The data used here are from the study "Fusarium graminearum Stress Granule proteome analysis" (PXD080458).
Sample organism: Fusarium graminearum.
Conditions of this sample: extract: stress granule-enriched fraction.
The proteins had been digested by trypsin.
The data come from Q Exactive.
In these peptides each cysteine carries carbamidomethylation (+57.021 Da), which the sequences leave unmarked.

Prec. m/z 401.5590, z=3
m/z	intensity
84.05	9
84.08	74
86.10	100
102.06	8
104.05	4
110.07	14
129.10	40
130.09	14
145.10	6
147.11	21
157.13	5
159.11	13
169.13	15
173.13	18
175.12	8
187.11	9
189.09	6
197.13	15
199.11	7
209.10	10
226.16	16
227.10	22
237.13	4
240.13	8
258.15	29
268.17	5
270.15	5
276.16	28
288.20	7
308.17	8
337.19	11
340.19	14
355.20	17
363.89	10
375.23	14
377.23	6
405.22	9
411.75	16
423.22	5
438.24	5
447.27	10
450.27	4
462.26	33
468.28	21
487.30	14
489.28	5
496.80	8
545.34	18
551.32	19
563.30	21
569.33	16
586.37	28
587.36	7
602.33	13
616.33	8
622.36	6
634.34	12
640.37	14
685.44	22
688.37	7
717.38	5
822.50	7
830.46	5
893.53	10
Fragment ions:
147.11  y1+ +K
276.16  y2+ +E
375.23  y3+ +V
462.26  y4+ +S
563.30  y5+ +T
634.34  y6+ +A
226.16  b2+ +KP
355.20  b3+ +E
468.28  b4+ +L
569.33  b5+ +T
640.37  b6+ +A
129.10  y1-H2O+
130.09  y1-NH3+
258.15  y2-H2O+
616.33  y6-H2O+
717.38  y7-H2O+
830.46  y8-H2O+
337.19  b3-H2O+
450.27  b4-H2O+
551.32  b5-H2O+
622.36  b6-H2O+
159.11  int. SV-CO
187.11  int. SV
189.09  int. TS
199.11  int. PE-CO
227.10  int. PE
340.19  int. PEL
84.05  immonium E-H2O
84.08  immonium K-NH3
86.10  immonium L/I
102.06  immonium E
Best candidate: KPELTATSVEK
Est. probability: 99%
Competing matches: none
Precursor error: -0.2 ppm | Bond coverage: 9 of 10 | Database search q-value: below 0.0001 | Source protein: Hygromycin resistance protein (Q20BM3) | Residues: 3-13 | Taxon: Gibberella zeae | Residues whose order the peaks leave open: K1-P2